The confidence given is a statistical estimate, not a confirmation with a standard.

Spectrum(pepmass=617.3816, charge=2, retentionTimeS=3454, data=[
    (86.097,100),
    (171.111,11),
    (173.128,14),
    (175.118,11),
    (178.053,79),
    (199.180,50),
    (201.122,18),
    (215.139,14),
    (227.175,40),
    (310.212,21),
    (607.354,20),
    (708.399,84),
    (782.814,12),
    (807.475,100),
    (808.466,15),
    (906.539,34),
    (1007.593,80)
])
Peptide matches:
- LLTVVTGVLYR: 99%
Chemical formula: C58H100N14O15
Theoretical neutral mass: 1232.7493 Da
Error: -0.5 ppm
Share of listed intensity explained: 83%
Bond coverage: 6 of 10
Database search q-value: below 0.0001
Protein: Luciferase-like monooxygenase (RAM_02925, A0A9R0NR31)
Location: 76-86
Precursor neutral mass: 1232.749 Da
Order not shown by the fragments: G7-Y10
Peak labels:
imm. L/I	86.097
int(TV-CO)	173.128
y1+	175.118
a2+	199.180
int(TV)	201.122
int(LT)	215.139
b2+	227.175
b3-H2O+	310.212
y5+	607.354
y6+	708.399
y7+	807.475
y8+	906.539
y9+	1007.593

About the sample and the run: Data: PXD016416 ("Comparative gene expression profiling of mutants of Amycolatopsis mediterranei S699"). Organism(s): Amycolatopsis mediterranei S699. Conditions of this sample: material: cells. Protease for the digest: trypsin. Instrument = Q Exactive.